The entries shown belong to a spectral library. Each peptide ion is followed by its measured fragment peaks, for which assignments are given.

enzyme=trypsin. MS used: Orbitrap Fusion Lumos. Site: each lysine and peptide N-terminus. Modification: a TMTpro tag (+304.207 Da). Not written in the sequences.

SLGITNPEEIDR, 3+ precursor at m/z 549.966
167.0552   9.2
175.1185   17.3 y1
221.0839   18.0
225.0426   19.6
226.8218   14.1
227.1026   3.5 int. PE
230.1698   3.5
239.0945   44.5
281.0506   3.7
290.1459   4.7 y2
295.1027   14.6
299.0612   19.7
305.2154   4.5 whole tag
313.1135   5.0
355.0701   5.4
356.1448   9.1 int. PEE
369.1215   14.1
370.6823   6.3 y6-H2O^2
379.6868   27.0 y6^2
388.7451   5.4
392.2468   15.5 b1
403.2289   9.5 y3
410.6755   1.6
414.2527   3.0
419.6824   10.7
451.3196   5.2
453.1600   1.6
469.2281   1.8 int. PEEI
477.3363   1.9 a2
487.3197   1.9 b2-H2O
505.3309   17.6 b2
514.2601   3.7 y4-H2O
532.2721   21.9 y4
561.3505   3.8
562.3521   100.0 b3
584.2529   2.7 int. PEEID
625.2963   1.9
643.3039   11.5 y5-H2O
647.4404   14.1 a4
661.3135   19.2 y5
671.3016   1.5
674.4329   2.0
675.4359   31.3 b4
722.3470   4.3
740.3535   2.4 y6-H2O
741.3441   4.5 y6-NH3
743.8636   3.2
745.8702   2.7
758.3667   65.7 y6
758.4706   9.4 b5-H2O
776.4830   8.2 b5
827.3895   5.3
854.3978   1.1 y7-H2O
855.3846   4.0 y7-NH3
872.4103   10.5 y7
873.5041   1.2 b6-NH3
883.3765   4.1
890.5226   4.5 b6
921.4800   1.2
956.4305   1.3 y8-NH3
966.4034   1.2
973.4532   6.7 y8
1233.6985   1.6
Reliability: near certain, 99%

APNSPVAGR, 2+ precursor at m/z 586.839
175.1186   4.9 y1
212.1031   1.4
215.1140   2.1 y2-NH3
226.8101   1.1
226.8255   6.9
230.1701   1.8
232.1402   1.8 y2
233.1815   2.2
268.1658   1.3 int. PVA
286.1507   3.6 y3-NH3
299.1342   3.1 int. PNS
303.1776   1.9 y3
304.2318   1.2
305.2146   4.6 whole tag
328.6878   3.6
337.6942   2.2
348.2571   7.5 a1
375.2508   1.6
376.2519   25.2 b1
377.2136   2.4
386.2208   2.5
435.7545   1.1
439.2664   2.1
482.2714   4.6 y5-NH3
495.2593   2.7 int. PNSPV
499.2971   6.7 y5
549.2673   1.0
565.8282   1.4
566.2917   2.5 int. PNSPVA
569.3065   1.4 y6-NH3
571.8350   1.7
577.8342   2.2 precursor-H2O^2
578.3241   2.4 precursor-NH3^2
646.3858   1.5 a4
656.3683   5.6 b4-H2O
674.3792   13.4 b4
683.3466   2.7 y7-NH3
700.3716   1.4 y7
737.3930   2.1
780.3986   6.8 y8-NH3
797.4252   37.8 y8
842.5070   1.4 a6
855.4423   1.1
856.4302   1.0
868.4625   4.7
870.5004   3.8 b6
940.4953   6.5
941.5311   2.2 b7
943.5090   4.3
981.5191   1.9
993.5195   1.8
994.5081   13.5
997.5196   3.5
999.5366   1.8
1000.5255   5.8
1011.5333   100.0
1015.5401   44.9
1017.5533   43.5
1039.5292   6.7
1046.5479   4.2
Reliability: near certain, 99%

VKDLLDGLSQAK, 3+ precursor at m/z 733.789
226.8107   15.2
226.8265   60.2
230.1700   25.9
233.1811   9.7
290.1830   5.5
305.2141   22.0 whole tag
376.2862   12.2 a1
388.2876   16.5
404.2828   28.7 b1
418.7957   12.8 b2^2
429.7368   5.5
447.2882   10.9
451.3194   74.9 y1
475.8094   7.2
476.3094   90.1 b3^2
522.3565   62.4 y2
532.8507   37.1 b4^2
575.3953   8.0
589.3934   24.2 b5^2
597.9019   4.6
607.3307   6.3
633.3937   20.1 y3-NH3
646.4069   8.4
646.9065   100.0 b6^2
650.4161   21.6 y3
675.4182   70.9 b7^2
717.9627   31.5
728.1163   15.2 precursor-NH3^3
731.9595   48.0 b8^2
737.4476   71.1 y4
766.4702   16.6 b9-H2O^2
775.4760   26.0 b9^2
825.5025   8.9
830.4995   9.4 b10-H2O^2
839.5038   17.1 b10^2
850.5333   8.3 y5
875.0221   15.5 b11^2
889.5382   9.2 y6-H2O
907.5526   72.0 y6
948.0788   9.0
951.6110   11.4 b3
984.0961   9.5
1011.1023   13.8
1013.6130   10.1
1019.6135   93.4
1021.6134   41.0
1022.6151   75.7
1131.6730   15.4
1135.6664   19.6 y8
1137.6880   16.2
1177.7770   4.8 b5
1188.6964   4.9
1248.7440   15.2 y9
1292.8070   14.3 b6
1301.7770   5.6
1307.7880   7.3
1349.8362   6.3 b7
1462.9100   7.0 b8
1860.0598   6.3
1877.0750   28.6
1885.0938   15.7
1887.1211   6.8
1889.1119   18.9
1891.1146   14.3
Reliability: near certain, 99%

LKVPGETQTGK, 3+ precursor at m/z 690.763
226.8111   5.9
226.8270   18.4
230.1698   19.7
233.1784   8.2
304.2123   3.9
305.2138   15.0 whole tag
388.2865   11.9
390.3042   6.1 a1
417.2964   7.2
418.2987   20.0 b1
425.3026   22.4
425.8036   32.5 b2^2
451.3189   15.7 y1
460.8400   9.0
461.3405   20.0
474.3347   5.0
474.8363   34.7
475.3382   55.9 b3^2
507.3388   8.0
508.3408   31.8 y2
532.3787   3.8 int. KV
552.3755   5.6 b5^2
561.3077   10.9 y8^2
609.3879   35.5 y3
616.3945   11.0
616.8967   25.1 b6^2
657.9149   10.1
684.7582   15.7 precursor-H2O^3
730.9449   8.8
731.4501   16.7 b8^2
737.4434   12.0 y4
760.5402   6.6
788.5329   20.3
792.5419   7.1
793.5460   8.7
794.5456   16.9
826.4921   4.0
826.9980   8.1 y10^2
837.4934   6.9
838.4946   19.6 y5
849.5970   9.4
850.6030   14.7 b2
883.0363   5.5
948.6692   12.3
949.6710   16.5 b3
954.5725   54.3
955.0724   91.3
957.0756   40.7
957.5781   58.6
1024.5597   7.4 y7
1103.6002   7.7 y8-H2O
1120.6060   25.5
1121.6107   100.0 y8
1219.6782   6.7
1220.6805   15.0 y9
1491.8447   3.9
1676.9783   4.7
1746.9883   7.3
1747.9987   34.2
1749.9971   15.5
1756.0161   9.1
1758.0369   8.3
1759.0248   10.3
1760.0293   12.1
Reliability: near certain, 99%

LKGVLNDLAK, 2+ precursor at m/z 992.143
226.8138   37.6
226.8300   33.1
230.1700   20.9
233.1802   12.0
288.0164   3.1
305.2147   12.9 whole tag
313.2984   3.1
368.1984   3.0
388.2880   6.4
390.3042   5.2 a1
418.2978   18.5 b1
451.3203   46.5 y1
471.1108   2.9
522.3560   22.8 y2
560.3844   3.7 b5^2
580.4092   3.0
635.4404   34.9 y3
642.8611   3.0
652.3868   4.0
670.4857   2.9
674.9252   19.7 b7^2
731.4665   11.0 b8^2
750.4673   8.8 y4
766.9845   8.5 b9^2
783.4980   14.8 y9^2
822.6005   5.0 a2
840.0395   10.4
850.5989   26.1 b2
864.5103   14.8 y5
876.0529   4.3
907.6210   12.2 b3
975.5767   4.8
977.5948   14.8 y6
978.6962   8.0 a4
983.1318   14.0 precursor-H2O^2
1006.6896   22.3 b4
1091.7863   4.5
1119.7797   17.4 b5
1133.6825   25.7 y8
1155.9021   4.4
1194.7096   3.4
1233.8142   9.5 b6
1348.8440   47.8 b7
1371.8342   3.1
1377.8417   4.6
1411.8613   4.0
1461.9286   18.4 b8
1518.9133   4.2
1532.9711   21.6 b9
1565.9817   13.8 y9
1589.9869   3.6
1661.0244   5.3
1673.0414   5.3
1679.0746   6.5
1751.1024   12.7
1754.1113   15.3
1805.1049   8.4
1811.1323   9.8
1822.1477   100.0
1826.1472   39.5
1828.1566   82.7
Reliability: near certain, 99%

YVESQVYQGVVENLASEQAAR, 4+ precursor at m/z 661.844
169.1331   7.2
226.8214   100.0
258.4479   3.6
270.1071   4.9
292.1286   4.5
343.1607   4.5 int. VEN
348.6974   8.5
349.1489   6.1 int. YQG
373.2558   6.7
373.7566   10.3
385.1347   17.4
392.2122   5.1
418.2985   4.2
424.7371   4.9
445.2509   8.2 y4
450.3172   6.1
451.3197   24.5
468.2759   8.6 b1
477.1270   4.1
525.7745   7.6
548.3428   6.7
549.3837   5.1
550.3878   18.5
560.9176   4.6
564.4020   11.0
567.3453   13.6 b2
574.2902   6.3 y5
596.3165   4.5
597.3170   8.1
629.5559   3.6
634.3920   10.3
635.4390   6.4
649.4552   5.9
679.8464   13.7
696.3845   18.6 b3
715.3932   4.9
732.3614   32.5 y7
735.3843   12.8
743.3834   9.1
744.3842   19.6
746.5093   16.7
783.4152   4.9 b4
800.4550   4.4
821.4985   5.8
848.4664   17.4
911.4774   25.5 b5
959.4813   4.9 y9
960.4935   6.7
979.5085   7.2
1010.5426   9.2 b6
1050.5437   5.7
1088.5332   6.9 y10
1127.5056   7.4
1128.5161   20.6
1157.0859   4.2
1173.6110   5.4 b7
1373.1991   4.7
1764.5714   4.8
1868.1292   4.3
Reliability: near certain, 99%